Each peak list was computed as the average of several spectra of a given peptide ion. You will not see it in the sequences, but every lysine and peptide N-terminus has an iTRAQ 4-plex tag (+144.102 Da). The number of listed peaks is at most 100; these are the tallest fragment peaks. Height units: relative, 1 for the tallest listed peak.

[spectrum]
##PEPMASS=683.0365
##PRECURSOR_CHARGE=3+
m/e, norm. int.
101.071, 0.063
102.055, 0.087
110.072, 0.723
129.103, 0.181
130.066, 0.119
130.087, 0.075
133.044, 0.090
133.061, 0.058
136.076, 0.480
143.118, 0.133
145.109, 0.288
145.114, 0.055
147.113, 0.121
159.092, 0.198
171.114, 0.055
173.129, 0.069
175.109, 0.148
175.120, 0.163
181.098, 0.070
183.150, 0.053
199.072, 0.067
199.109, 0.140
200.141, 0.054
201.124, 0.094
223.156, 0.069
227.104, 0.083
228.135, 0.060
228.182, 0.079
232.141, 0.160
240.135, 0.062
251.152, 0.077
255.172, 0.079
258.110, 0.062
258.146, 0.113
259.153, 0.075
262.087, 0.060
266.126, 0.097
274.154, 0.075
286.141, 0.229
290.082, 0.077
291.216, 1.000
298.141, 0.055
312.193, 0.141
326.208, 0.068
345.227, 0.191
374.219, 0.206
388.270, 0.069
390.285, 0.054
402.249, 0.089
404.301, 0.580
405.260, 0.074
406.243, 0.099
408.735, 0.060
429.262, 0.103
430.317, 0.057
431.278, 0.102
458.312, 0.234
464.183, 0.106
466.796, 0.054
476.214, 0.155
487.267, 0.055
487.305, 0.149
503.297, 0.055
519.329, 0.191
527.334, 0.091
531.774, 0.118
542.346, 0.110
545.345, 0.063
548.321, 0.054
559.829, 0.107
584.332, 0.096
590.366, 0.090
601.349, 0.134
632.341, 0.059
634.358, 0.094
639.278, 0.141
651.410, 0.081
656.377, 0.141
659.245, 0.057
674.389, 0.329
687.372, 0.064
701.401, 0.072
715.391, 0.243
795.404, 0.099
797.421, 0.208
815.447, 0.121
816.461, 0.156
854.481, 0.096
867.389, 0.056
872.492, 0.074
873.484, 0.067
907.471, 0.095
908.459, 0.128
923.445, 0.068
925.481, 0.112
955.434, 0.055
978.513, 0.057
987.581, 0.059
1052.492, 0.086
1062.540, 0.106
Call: SILSEPTIHQYDDIK, 99%
Mods: only the fixed ones; Intensity explained: 52%; Backbone bonds with an ion: 13 of 14
Marked peaks: Q immonium at 101.071, E immonium at 102.055, H immonium at 110.072, Y immonium at 136.076, whole tag at 145.109, internal PT-CO at 171.114, internal LS-CO at 173.129, internal PT-H2O at 181.098, internal PT at 199.109, internal LS at 201.124, internal IH-CO at 223.156, internal EP at 227.104, b1 at 232.141, internal IH at 251.152, internal HQ at 266.126, y1 at 291.216, internal PTI at 312.193, b2 at 345.227, y2 at 404.301, a3 at 430.317, b3 at 458.312, y3 at 519.329, b4-H2O at 527.334, y7++ at 531.774, b4 at 545.345, y4 at 634.358, b5-H2O at 656.377, b5 at 674.389, y10++ at 687.372, y12++ at 795.404, y5 at 797.421, b7-H2O at 854.481, b7 at 872.492, b7 13C at 873.484, y6-H2O at 907.471, y6 at 925.481, y7 at 1062.540

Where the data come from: Sample: Plasmodium falciparum. The peptide ions were fragmented by HCD.